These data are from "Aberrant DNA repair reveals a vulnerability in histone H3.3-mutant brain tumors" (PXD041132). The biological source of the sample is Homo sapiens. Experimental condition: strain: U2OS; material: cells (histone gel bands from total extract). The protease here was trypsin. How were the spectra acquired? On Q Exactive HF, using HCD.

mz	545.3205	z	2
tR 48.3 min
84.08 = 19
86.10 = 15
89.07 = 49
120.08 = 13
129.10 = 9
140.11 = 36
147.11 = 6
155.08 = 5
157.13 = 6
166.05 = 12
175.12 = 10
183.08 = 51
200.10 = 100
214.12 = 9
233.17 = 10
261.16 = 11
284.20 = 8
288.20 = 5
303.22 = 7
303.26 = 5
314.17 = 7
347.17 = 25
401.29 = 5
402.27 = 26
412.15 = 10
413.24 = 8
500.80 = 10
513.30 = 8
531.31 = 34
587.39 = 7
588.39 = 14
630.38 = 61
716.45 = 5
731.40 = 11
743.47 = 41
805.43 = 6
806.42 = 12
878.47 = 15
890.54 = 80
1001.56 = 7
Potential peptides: {"AQFLVEK[Propionyl]AK": 0.90}
Calculated mass: 1088.6230 Da | Error: +3.2 ppm | Intensity explained: 69% | Backbone bonds with an ion: 6 of 8 | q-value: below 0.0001 | From protein: Prohibitin-2 (PHB2, Q99623) | Precursor neutral mass: 1088.626 Da
What each peak is: 147.11 [y1]; 402.27 [y3]; 531.31 [y4]; 630.38 [y5]; 743.47 [y6]; 890.54 [y7]; 200.10 [b2]; 347.17 [b3]; 129.10 [y1-18]; 513.30 [y4-18]; 1001.56 [y8-17]; 500.80 [y8-18^2]; 183.08 [b2-17]; 233.17 [internal FL-28]; 261.16 [internal FL]; 314.17 [internal EK[Propionyl]]; 413.24 [internal VEK[Propionyl]]; 84.08 [imm K-17]; 86.10 [imm L/I]; 120.08 [imm F]